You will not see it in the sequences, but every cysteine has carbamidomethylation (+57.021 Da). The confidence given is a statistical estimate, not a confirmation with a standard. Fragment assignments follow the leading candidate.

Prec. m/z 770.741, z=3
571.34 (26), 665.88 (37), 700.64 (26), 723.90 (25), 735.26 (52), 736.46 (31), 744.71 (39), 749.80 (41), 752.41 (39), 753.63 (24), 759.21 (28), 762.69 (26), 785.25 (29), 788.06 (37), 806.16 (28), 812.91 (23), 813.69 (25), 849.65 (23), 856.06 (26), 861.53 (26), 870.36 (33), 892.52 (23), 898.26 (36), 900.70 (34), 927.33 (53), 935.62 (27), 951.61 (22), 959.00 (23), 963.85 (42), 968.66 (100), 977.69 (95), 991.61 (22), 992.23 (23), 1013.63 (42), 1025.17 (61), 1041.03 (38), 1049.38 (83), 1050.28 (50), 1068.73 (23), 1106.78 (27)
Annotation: 571.34 y5, 700.64 y6 +E, 813.69 y7 +I, 900.70 y8 +S, 1013.63 y9 +I, 744.71 y14 2+, 749.80 b14 2+, 806.16 b15 2+ +I, 870.36 b16 2+ +E, 927.33 b17 2+ +I, 977.69 b18 2+ +T, 861.53 b8-H2O or b16-H2O 2+
Top candidate: EHEVILTGSDSEISIEITIPK
Chance of being right: 90%
Mods: none
Calculated mass: 2309.2002 Da
Explained intensity: 32%
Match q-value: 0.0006

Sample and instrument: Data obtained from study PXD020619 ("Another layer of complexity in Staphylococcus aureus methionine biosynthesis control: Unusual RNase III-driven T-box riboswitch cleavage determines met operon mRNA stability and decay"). The sample material stems from Staphylococcus aureus subsp. aureus str. Newman. Peptides were produced with trypsin as the protease. The technique used to fragment the peptides was CID. Low-resolution MS/MS; allow 0.5 m/z on fragment masses.